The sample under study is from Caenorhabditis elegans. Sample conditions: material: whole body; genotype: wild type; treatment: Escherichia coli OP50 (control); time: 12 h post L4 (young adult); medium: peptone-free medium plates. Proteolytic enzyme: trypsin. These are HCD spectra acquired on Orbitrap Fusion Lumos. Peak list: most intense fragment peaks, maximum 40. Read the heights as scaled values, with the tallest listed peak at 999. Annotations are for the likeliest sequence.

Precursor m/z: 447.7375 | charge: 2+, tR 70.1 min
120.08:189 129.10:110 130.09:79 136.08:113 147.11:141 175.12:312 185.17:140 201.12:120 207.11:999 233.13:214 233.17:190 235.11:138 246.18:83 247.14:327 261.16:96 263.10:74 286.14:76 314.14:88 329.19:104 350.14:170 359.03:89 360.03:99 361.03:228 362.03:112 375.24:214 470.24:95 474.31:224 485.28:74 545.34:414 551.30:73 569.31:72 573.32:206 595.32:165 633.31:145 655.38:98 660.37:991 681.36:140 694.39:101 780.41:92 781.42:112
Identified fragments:
| m/z | ion |
|---|---|
| 175.12 | y1 +R |
| 375.24 | y3 +IS |
| 474.31 | y4 +V |
| 545.34 | y5 +A |
| 660.37 | y6 +D |
| 235.11 | b2 +SF |
| 350.14 | b3 +D |
| 207.11 | a2 |
| 201.12 | int IS |
| 263.10 | int FD |
| 286.14 | int DAV |
| 120.08 | F immonium |
Top hit: SFDAVISR [secure]
Modifications: none; Elemental formula: C39H63N11O13; Calculated monoisotopic mass: 893.4607 Da; Intensity explained: 52%; Cleavages seen: 5 of 7; Protein: TWiK family of potassium channels protein 18 (twk-18, Q18120); Location: 349-356; Species: Caenorhabditis elegans; Measured neutral mass: 893.460 Da